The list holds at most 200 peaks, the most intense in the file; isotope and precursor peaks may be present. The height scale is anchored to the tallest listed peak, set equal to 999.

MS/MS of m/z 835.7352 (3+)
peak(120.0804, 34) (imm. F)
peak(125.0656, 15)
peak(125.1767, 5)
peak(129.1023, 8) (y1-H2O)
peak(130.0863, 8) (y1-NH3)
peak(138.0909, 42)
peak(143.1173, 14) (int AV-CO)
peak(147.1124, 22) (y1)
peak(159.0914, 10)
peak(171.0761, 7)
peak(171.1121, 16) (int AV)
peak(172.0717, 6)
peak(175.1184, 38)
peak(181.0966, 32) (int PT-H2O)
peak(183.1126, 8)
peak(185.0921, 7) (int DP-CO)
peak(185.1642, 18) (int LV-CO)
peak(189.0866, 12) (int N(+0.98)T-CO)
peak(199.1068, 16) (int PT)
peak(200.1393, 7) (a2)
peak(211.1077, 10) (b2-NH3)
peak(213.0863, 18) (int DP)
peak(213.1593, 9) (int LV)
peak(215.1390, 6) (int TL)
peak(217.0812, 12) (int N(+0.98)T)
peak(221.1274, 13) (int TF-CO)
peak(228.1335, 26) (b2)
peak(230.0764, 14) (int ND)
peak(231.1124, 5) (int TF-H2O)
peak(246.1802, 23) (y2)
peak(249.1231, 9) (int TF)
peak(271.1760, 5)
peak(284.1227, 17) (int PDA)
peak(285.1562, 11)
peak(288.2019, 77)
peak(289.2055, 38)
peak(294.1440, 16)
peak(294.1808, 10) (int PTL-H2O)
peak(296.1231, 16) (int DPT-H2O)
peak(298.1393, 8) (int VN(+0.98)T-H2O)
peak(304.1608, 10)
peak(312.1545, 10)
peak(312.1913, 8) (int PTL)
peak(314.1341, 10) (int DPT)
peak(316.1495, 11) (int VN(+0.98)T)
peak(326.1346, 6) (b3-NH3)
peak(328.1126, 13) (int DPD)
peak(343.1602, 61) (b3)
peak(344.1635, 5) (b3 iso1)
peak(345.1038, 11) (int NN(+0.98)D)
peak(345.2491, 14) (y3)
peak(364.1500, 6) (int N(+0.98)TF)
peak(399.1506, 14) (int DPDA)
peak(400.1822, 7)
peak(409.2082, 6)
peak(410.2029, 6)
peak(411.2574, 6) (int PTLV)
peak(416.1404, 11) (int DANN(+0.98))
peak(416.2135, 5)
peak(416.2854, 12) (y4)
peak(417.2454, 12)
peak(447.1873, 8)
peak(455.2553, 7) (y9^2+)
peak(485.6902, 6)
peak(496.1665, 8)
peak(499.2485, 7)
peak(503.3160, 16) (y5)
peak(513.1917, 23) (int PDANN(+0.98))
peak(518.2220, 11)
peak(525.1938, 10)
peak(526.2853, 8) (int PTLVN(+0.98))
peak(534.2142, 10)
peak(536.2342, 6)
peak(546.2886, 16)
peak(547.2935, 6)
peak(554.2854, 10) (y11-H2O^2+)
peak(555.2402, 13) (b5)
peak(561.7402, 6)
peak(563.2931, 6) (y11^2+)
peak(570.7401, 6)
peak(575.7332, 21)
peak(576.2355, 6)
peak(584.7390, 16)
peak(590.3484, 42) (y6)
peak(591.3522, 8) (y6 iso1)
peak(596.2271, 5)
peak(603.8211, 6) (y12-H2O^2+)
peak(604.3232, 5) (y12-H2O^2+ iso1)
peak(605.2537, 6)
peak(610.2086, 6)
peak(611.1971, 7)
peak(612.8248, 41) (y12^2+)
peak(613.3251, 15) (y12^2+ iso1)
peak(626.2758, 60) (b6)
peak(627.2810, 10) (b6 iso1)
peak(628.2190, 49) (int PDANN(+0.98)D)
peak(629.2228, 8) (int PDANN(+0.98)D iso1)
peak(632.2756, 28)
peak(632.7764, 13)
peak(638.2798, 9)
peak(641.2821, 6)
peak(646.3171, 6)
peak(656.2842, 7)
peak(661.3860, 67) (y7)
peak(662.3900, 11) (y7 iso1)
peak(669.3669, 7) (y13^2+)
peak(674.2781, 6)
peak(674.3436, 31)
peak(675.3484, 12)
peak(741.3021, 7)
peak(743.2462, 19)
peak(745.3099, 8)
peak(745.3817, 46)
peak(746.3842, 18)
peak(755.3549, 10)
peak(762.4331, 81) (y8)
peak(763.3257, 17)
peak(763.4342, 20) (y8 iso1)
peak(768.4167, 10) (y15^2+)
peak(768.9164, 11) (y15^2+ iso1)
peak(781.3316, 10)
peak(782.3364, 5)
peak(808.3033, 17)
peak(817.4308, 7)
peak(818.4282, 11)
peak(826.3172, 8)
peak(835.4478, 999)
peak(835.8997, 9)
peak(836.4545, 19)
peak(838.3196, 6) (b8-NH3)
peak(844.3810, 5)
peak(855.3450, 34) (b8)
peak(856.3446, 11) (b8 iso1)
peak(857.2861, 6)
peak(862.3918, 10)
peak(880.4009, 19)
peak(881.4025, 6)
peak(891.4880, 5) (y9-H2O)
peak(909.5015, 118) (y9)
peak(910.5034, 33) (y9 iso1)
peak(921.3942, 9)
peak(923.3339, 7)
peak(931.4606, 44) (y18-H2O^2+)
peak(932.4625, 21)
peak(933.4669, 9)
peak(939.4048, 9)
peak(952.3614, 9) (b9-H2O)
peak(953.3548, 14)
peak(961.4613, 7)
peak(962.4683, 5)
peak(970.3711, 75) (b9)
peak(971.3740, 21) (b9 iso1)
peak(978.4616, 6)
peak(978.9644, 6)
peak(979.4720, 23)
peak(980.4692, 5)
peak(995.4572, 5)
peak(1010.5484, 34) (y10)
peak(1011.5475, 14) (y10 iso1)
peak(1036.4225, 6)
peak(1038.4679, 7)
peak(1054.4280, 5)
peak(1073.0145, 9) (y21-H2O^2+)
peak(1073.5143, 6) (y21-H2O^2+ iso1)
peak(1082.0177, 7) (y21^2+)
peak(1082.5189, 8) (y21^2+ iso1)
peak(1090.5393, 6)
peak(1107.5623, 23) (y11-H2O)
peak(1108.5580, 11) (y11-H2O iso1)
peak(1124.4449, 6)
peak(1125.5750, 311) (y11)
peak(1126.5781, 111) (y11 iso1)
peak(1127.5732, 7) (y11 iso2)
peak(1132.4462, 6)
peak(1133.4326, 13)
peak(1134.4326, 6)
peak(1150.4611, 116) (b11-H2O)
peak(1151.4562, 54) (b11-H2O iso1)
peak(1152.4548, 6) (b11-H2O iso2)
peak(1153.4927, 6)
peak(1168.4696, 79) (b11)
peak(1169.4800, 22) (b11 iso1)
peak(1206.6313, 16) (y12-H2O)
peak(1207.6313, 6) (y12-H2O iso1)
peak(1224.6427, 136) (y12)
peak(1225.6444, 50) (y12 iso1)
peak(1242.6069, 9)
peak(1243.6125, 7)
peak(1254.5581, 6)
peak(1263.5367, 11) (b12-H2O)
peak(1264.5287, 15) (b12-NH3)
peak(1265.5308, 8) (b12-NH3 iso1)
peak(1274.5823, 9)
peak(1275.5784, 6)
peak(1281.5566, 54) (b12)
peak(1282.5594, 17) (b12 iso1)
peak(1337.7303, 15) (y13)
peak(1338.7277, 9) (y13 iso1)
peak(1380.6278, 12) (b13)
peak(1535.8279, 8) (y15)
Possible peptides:
#1 INDPDANN(+0.98)DPTLVN(+0.98)TFTASSAVVK 50%
#2 INDPDAN(+0.98)NDPTLVN(+0.98)TFTASSAVVK 45%
Source protein: Uncharacterized protein (NVIE_016740, A0A060HS03); Position in protein: 212-235; Protein's organism: Nitrososphaera viennensis; Precursor neutral mass: 2504.184 Da

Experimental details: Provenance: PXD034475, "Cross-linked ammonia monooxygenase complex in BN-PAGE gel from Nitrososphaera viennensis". Sample from Nitrososphaera viennensis EN76. Conditions of this sample: strain: EN76; material: membrane protein complex (ammonia monooxygenase band); treatment: DSSO cross-linking; medium: freshwater medium with ammonium chloride and pyruvate, continuous culture; extract: DDM membrane extract, BN-PAGE band 7. The sample was digested using trypsin. Setup: Q Exactive HF, HCD.